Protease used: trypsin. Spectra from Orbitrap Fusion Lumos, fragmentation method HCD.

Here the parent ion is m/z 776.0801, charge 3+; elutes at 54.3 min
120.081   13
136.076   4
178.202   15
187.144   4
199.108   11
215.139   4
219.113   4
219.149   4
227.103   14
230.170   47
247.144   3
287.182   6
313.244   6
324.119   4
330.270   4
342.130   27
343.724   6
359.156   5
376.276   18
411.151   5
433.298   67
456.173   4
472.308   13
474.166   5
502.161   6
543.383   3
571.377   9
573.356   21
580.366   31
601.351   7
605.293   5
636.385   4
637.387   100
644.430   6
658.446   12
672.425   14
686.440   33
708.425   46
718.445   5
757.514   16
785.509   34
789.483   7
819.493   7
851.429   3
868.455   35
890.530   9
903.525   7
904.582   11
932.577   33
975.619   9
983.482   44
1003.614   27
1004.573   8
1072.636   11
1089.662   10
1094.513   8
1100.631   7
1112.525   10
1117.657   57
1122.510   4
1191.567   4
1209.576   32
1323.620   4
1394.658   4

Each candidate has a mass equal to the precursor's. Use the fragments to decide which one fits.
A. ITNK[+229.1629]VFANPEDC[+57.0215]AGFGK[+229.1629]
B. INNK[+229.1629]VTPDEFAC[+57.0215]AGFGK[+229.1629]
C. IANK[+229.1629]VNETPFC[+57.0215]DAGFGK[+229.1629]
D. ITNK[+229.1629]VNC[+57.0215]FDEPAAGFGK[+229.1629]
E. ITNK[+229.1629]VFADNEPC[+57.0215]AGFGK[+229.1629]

Answer: A (ITNK[+229.1629]VFANPEDC[+57.0215]AGFGK[+229.1629]). Compare the matched b and y ions: 19 for A, 6 for B, 6 for C, 9 for D and 14 for E.

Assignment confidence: 99%
Ion assignments:
637.387,y4+
433.298,y2+
1117.657,b8+
230.170,cleaved tag
708.425,y5+
983.482,y7+
868.455,y6+
785.509,b5+
686.440,b4+
932.577,b6+
1209.576,y9+
580.366,y3+
342.130,PED internal
1003.614,b7+
573.356,TNK[+229.1629] internal
376.276,y1+
757.514,a5+
227.103,PE internal
672.425,TNK[+229.1629]V internal
120.081,imm(F)
472.308,NK[+229.1629] internal
658.446,a4+
199.108,PE-CO internal
904.582,a6+
1112.525,y8+
1089.662,a8+
975.619,a7+
571.377,NK[+229.1629]V internal
1094.513,y8-H2O+
1100.631,b8-NH3+
343.724,b4++
502.161,PEDC[+57.0215] internal
718.445,NK[+229.1629]VF internal
605.293,y9++
1323.620,y10+
215.139,b2+
219.113,FA internal
187.144,a2+
1191.567,y9-H2O+
1394.658,y11+
456.173,NPED internal
219.149,VF-CO internal
324.119,PED-H2O internal
851.429,y6-NH3+
247.144,VF internal